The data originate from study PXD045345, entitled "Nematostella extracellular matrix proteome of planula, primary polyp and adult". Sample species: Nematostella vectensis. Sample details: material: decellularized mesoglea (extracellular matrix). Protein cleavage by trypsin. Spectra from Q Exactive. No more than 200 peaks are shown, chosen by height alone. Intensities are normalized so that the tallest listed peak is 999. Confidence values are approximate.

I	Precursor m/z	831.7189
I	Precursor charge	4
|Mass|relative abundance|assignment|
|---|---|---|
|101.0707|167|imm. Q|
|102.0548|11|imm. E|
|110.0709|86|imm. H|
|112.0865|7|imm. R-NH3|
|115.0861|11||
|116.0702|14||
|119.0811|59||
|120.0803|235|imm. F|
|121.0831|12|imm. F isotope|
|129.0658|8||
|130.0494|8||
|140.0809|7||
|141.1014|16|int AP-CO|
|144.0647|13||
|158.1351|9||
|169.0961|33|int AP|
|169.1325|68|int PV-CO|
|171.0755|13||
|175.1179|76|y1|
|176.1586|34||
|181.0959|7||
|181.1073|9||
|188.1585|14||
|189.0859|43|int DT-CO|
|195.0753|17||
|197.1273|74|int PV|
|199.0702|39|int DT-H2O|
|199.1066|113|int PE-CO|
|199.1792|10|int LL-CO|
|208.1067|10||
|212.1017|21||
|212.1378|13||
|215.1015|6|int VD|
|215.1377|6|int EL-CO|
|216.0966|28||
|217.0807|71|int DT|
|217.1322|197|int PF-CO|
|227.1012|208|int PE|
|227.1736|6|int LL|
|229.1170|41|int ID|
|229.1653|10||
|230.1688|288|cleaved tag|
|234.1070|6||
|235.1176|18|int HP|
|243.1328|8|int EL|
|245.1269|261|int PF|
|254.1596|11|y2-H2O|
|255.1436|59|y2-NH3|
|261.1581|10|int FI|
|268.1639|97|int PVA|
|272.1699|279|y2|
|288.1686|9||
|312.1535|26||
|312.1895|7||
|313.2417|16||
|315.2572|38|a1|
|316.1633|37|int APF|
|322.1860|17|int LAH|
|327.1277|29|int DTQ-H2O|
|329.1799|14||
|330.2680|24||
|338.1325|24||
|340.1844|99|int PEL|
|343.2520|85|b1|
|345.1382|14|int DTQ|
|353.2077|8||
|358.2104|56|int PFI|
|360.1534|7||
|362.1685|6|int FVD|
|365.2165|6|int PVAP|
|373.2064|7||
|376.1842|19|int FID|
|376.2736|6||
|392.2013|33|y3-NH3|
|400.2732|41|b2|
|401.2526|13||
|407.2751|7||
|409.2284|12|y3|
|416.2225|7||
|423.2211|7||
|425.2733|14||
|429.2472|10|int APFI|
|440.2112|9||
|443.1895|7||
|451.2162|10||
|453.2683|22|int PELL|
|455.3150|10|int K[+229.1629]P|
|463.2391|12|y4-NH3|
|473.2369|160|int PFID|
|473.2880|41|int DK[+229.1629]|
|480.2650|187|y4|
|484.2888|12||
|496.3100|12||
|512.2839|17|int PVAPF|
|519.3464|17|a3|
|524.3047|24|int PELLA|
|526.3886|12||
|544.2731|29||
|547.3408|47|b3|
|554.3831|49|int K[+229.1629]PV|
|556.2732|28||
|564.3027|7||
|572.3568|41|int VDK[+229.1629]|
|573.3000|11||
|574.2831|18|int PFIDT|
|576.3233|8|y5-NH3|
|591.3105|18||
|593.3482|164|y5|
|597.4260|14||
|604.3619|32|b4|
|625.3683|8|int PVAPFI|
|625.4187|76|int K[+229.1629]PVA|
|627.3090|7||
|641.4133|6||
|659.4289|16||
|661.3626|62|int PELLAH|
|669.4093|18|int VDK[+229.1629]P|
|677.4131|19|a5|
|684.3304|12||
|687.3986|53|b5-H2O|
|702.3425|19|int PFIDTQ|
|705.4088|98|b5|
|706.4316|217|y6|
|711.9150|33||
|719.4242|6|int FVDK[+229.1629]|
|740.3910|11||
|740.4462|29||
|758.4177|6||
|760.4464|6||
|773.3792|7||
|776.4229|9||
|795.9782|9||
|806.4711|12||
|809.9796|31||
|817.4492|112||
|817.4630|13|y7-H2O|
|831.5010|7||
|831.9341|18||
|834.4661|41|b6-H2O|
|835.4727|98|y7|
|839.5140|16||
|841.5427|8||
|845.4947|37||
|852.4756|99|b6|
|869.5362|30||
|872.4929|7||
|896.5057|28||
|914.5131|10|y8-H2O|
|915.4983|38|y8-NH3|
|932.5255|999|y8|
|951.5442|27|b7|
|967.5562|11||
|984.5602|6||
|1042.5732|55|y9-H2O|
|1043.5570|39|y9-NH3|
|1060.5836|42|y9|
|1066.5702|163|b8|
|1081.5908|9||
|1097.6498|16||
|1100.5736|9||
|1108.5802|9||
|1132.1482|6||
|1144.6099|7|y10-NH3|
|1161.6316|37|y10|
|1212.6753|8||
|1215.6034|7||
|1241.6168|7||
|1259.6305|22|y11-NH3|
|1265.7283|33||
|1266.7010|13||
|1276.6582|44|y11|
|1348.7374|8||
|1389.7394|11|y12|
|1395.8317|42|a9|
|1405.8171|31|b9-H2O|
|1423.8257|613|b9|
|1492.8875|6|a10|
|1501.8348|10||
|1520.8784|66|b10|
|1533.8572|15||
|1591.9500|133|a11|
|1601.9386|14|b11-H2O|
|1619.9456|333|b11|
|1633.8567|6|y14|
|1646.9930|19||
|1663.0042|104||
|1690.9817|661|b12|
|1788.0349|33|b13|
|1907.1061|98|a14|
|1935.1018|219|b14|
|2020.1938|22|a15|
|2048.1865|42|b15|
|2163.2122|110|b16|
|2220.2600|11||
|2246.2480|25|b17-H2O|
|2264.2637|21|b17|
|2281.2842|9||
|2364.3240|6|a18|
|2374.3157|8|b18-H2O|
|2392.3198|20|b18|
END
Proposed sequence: [+229.1629]-LGFGTFVDK[+229.1629]PVAPFIDTQPELLAHPR - very high, 99%
Modifications: a TMT 6/10/11-plex tag on the N-terminus and a TMT 6/10/11-plex tag on K9; Formula: C151[13C]8H245N35[15N]2O40; Monoisotopic mass: 3322.8484 Da; Precursor mass error: -0.6 ppm; Intensity explained: 86%; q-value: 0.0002; Source protein: Integrin beta (NEMVEDRAFT_v1g123281, A7SM23); Location: 135-160; Species: Nematostella vectensis; Observed mass: 3322.846 Da; Residues whose order the peaks leave open: none